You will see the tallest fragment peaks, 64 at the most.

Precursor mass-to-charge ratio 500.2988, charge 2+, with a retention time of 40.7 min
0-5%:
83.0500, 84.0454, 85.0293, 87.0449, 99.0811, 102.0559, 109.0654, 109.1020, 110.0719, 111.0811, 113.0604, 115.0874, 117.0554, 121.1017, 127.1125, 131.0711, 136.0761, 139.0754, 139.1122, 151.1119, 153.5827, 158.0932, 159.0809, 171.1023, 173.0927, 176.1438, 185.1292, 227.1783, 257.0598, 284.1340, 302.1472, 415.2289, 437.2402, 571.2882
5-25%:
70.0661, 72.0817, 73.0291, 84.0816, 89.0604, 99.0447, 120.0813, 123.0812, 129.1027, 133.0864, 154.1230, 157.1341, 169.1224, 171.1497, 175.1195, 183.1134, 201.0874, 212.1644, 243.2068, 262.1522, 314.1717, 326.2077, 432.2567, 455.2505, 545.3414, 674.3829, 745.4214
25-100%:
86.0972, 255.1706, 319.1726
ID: [Formyl]-ILAELLGSR (prob. 0.85)
Modified residues: formylation on the N-terminus; Calculated mass: 998.5760 Da; Explained intensity: 60%; Protein: threonine-phosphate decarboxylase (cobD, A0A0K2GBD4); Protein positions: 364-372; Stretches of unproven order: I1-L2
Explained peaks:
ion	m/z
Imm-E-H2O	84.05
Imm-L/I	86.10
Imm-E	102.06
internal-LA-CO	157.13
y1-NH3	158.09
internal-AE-CO	173.09
y1	175.12
internal-LA	185.13
internal-AE	201.09
a2	227.18
b2	255.17
y2	262.15
y3-NH3	302.15
internal-LAE	314.17
y3	319.17
b3	326.21
y4-NH3	415.23
y4	432.26
b4-H2O	437.24
b4	455.25
y5	545.34
y6	674.38
y7	745.42

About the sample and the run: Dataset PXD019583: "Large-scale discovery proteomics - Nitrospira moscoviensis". Sample origin: Nitrospira moscoviensis. Sample conditions: strain: M-1; genome: NZ_CP011801.1; material: cells; medium: NOB mineral salts medium with nitrite; setting: membrane bioreactor, steady state; extract: membrane protein fraction (DDM solubilised). enzyme=trypsin. Source instrument: Q Exactive.